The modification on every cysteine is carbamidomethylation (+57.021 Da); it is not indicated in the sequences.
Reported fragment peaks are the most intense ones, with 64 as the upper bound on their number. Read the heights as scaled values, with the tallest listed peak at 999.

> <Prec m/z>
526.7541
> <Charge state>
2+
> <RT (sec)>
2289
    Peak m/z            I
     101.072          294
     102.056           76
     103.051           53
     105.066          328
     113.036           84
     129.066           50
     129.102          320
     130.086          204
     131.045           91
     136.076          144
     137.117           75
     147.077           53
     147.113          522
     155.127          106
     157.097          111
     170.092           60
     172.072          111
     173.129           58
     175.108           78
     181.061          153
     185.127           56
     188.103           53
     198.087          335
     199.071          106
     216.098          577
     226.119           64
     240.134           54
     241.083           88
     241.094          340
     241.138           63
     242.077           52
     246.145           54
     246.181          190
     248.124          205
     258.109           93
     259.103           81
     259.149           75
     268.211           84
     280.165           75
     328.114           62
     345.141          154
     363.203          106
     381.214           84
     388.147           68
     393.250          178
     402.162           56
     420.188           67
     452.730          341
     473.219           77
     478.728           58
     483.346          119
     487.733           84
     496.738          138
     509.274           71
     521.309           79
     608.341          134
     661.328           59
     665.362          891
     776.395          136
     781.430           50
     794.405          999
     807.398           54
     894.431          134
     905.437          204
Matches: {"[+43.0058]-SQEGSQFVK": "99%"}
Modified residues: carbamylation on the N-terminus | Chemical formula: C44H69N13O17 | Cleavages seen: 8 of 8 | Organism: Homo sapiens | Measured neutral mass: 1051.494 Da
Fragment assignments:
101.07  immonium Q
102.06  immonium E
103.05  a(1)
129.10  y(1)-H2O
130.09  y(1)-NH3
131.05  b(1)
147.11  y(1)
188.10  internal SQ-CO
198.09  internal SQ-H2O
216.10  internal SQ
241.09  b(2)-H2O
242.08  b(2)-NH3
246.18  y(2)
258.11  internal QE
259.10  b(2)
388.15  b(3)
393.25  y(3)
402.16  internal QEGS
420.19  internal GSQF
452.73  y(8)-H2O^2
521.31  y(4)
608.34  y(5)
665.36  y(6)
776.40  y(7)-H2O
794.41  y(7)
905.44  y(8)-NH3

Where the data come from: Organism(s): Homo sapiens. Sample conditions: material: cells; strain: 143B.TK- and its rho0 derivative (mixed); method: SILAC labelling, Q Exactive; silac mix: rho0 cells versus parental 143B.TK- cells. Digestion protease: trypsin. The peptide ions were fragmented by HCD.